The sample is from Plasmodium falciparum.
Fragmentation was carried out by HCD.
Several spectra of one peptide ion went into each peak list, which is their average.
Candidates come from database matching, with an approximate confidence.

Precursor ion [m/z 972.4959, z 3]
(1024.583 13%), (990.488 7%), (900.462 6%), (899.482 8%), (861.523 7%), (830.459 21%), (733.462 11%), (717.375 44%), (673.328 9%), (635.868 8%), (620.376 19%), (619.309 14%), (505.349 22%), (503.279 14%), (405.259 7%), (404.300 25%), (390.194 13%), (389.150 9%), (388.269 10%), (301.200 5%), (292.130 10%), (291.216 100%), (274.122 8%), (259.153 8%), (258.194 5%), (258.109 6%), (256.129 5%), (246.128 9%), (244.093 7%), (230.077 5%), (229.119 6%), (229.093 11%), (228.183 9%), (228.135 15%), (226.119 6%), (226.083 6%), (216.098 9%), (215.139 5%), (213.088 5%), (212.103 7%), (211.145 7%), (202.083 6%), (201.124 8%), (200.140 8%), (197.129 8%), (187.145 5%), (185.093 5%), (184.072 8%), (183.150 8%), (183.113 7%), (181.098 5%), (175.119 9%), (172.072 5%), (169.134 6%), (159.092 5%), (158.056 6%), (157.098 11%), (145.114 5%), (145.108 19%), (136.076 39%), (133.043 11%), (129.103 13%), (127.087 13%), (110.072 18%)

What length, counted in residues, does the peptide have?
Its length is 23 residues.

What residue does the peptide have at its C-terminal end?
Lysine, symbol K.

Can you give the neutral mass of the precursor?
It comes to 2914.466 Da, via (m/z − 1.00728) × 3.

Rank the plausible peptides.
{"(itraq4)-NMIDVIC(cam)IDSSQGNSIYQIDTIK(itraq4)": 0.99}

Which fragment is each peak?
y1	291.22
b5	717.38
imm. Y	136.08
y2	404.30
y3	505.35
b6	830.46
y4	620.38
tag ion	145.11
b3	503.28
b2	390.19
y7	1024.58
imm. C(cam)	133.04
y5	733.46
int. YQ	292.13
int. IC(cam)-CO	246.13
int. SQ	216.10
int. C(cam)ID	389.15
int. SI	201.12
int. IC(cam)	274.12
int. NS-H2O	184.07
int. TI-H2O	197.13
b1	259.15
y6	861.52
int. SI-H2O	183.11
b7	990.49
int. ID	229.12
int. NS	202.08
int. TI-CO	187.15
int. TI	215.14
int. GN	172.07

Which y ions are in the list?
y1, y2, y3, y4, y5, y6 and y7.

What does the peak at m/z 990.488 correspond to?
m/z 990.488: b7, the first 7 residues (NMIDVIC), charge 1+.

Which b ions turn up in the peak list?
b1, b2, b3, b5, b6 and b7.